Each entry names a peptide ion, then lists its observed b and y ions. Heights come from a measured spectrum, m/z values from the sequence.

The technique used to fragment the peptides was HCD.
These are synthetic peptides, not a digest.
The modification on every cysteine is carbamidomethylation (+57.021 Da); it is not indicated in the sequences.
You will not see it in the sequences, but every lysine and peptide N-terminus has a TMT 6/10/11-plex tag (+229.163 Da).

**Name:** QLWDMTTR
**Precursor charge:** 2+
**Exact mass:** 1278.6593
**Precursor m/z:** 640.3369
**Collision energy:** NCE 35
m/z,Relative,Ion
175.119,629,y1
276.167,60,y2
358.229,589,b1
471.313,260,b2
508.255,859,y4
623.282,100,y5
657.392,130,b3
772.419,999,b4
809.361,220,y6
903.460,220,b5
922.445,280,y7
1004.507,120,b6
1105.555,130,b7
//

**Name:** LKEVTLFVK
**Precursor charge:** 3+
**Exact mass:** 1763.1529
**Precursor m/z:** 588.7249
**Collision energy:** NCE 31
m/z,Relative,Ion
311.710,20,y3++
343.254,110,b1
350.760,120,b2++
376.276,519,y1
415.281,709,b3++
464.815,839,b4++
475.344,450,y2
515.339,889,b5++
571.881,999,b6++
622.413,679,y3
645.415,659,b7++
694.950,250,b8++
711.460,190,y8++
735.497,300,y4
829.555,30,b3
836.544,440,y5
928.623,50,b4
935.613,140,y6
1029.671,40,b5
1064.655,50,y7
1142.755,50,b6
1289.823,30,b7
1388.892,20,b8
//

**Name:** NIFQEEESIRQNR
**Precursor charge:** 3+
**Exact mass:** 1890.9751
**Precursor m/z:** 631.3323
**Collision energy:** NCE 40
m/z,Relative,Ion
175.119,969,y1
289.162,110,y2
343.706,30,y5++
344.213,559,b1
387.222,320,y6++
417.220,200,y3
451.744,230,y7++
457.297,999,b2
516.265,200,y8++
604.366,659,b3
644.816,40,y10++
686.406,80,y5
718.350,200,y11++
732.424,350,b4
738.388,50,b10++
773.438,110,y6
774.892,130,y12++
802.418,40,b11++
861.467,290,b5
990.509,120,b6
1119.552,60,b7
1160.565,40,y9
//

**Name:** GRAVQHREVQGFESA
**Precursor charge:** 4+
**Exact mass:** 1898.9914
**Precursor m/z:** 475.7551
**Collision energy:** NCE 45
m/z,Relative,Ion
177.087,999,y2
222.150,239,b2++
257.669,45,b3++
287.192,60,b1
307.203,45,b4++
345.544,239,b7+++
371.232,179,b5++
388.558,611,b8+++
421.581,343,b9+++
439.762,268,b6++
443.293,45,b2
464.267,850,b10+++
483.274,760,b11+++
517.812,134,b7++
532.297,104,b12+++
575.311,60,b13+++
582.333,283,b8++
613.398,60,b4
631.868,358,b9++
695.897,313,b10++
724.408,581,b11++
741.457,89,b5
797.942,30,b12++
878.516,75,b6
//

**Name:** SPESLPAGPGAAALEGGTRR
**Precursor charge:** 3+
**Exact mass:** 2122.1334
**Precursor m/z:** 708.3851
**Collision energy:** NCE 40
m/z,Relative,Ion
175.119,440,y1
273.659,170,y5++
317.202,420,b1
331.220,20,y2
338.180,20,y6++
394.722,30,y7++
414.255,30,b2
430.241,50,y8++
465.759,40,y9++
489.289,10,y4
501.278,30,y10++
529.789,20,y11++
543.298,330,b3
546.311,140,y5
578.315,210,y12++
606.826,230,y13++
630.330,949,b4
642.344,40,y14++
675.353,80,y6
690.871,340,y15++
743.414,999,b5
747.413,40,y16++
788.437,60,y7
790.929,70,y17++
840.466,80,b6
855.450,20,y18++
859.474,80,y8
903.977,190,y19++
911.504,220,b7
930.512,80,y9
968.525,300,b8
975.018,50,b19++
1001.549,30,y10
1058.570,40,y11
1122.599,20,b10
1155.623,50,y12
1212.644,50,y13
1283.682,30,y14
1380.734,60,y15
//

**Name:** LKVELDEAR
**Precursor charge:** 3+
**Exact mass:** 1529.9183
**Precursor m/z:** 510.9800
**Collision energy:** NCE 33
m/z,Relative,Ion
175.119,230,y1
246.156,260,y2
343.254,30,b1
350.760,80,b2++
375.199,340,y3
400.294,70,b3++
464.815,230,b4++
490.226,30,y4
521.357,80,b5++
578.871,999,b6++
594.843,140,y8++
603.310,70,y5
643.392,659,b7++
678.911,270,b8++
732.352,50,y6
831.421,50,y7
//

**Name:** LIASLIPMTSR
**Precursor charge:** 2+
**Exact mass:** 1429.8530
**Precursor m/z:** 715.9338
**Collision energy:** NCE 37
m/z,Relative,Ion
175.119,270,y1
262.151,50,y2
343.254,999,b1
363.199,70,y3
456.338,460,b2
527.375,150,b3
591.292,200,y5
614.407,230,b4
704.376,60,y6
727.492,390,b5
817.460,60,y7
840.576,360,b6
904.492,220,y8
975.529,400,y9
1088.613,450,y10
//

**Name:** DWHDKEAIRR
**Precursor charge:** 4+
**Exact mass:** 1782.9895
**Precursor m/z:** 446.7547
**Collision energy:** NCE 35
m/z,Relative,Ion
175.119,648,y1
222.656,32,y3++
258.174,319,y4++
331.220,21,y2
334.552,723,y6+++
334.671,138,b3++
345.197,999,b1
372.894,64,y7+++
380.878,64,b5+++
392.185,191,b4++
418.581,96,y8+++
423.892,191,b6+++
447.572,149,b7+++
480.607,383,y9+++
501.324,128,y6++
515.341,32,y4
531.276,128,b2
537.300,234,b9+++
558.838,244,y7++
627.367,74,y8++
635.335,106,b6++
644.384,32,y5
668.335,32,b3
670.854,32,b7++
727.396,53,b8++
783.362,213,b4
//

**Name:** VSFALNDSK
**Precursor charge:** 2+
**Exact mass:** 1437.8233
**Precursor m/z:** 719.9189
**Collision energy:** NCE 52
m/z,Relative,Ion
329.239,909,b1
376.276,170,y1
416.271,999,b2
463.308,320,y2
563.339,400,b3
578.335,40,y3
634.376,180,b4
692.378,40,y4
747.460,20,b5
976.530,10,b7
//

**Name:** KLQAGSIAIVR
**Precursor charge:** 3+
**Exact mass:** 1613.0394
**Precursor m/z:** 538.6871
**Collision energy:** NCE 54
m/z,Relative,Ion
175.119,999,y1
274.187,140,y2
294.218,260,b1++
350.760,200,b2++
387.271,70,y3
414.789,500,b3++
450.308,270,b4++
458.309,130,y4
478.818,669,b5++
514.317,20,y10++
522.334,480,b6++
571.393,50,y5
578.876,50,b7++
587.428,100,b1
614.395,20,b8++
658.425,20,y6
700.512,20,b2
715.446,50,y7
786.483,80,y8
828.571,20,b3
899.608,20,b4
914.542,40,y9
956.629,30,b5
1027.626,50,y10
1043.661,30,b6
//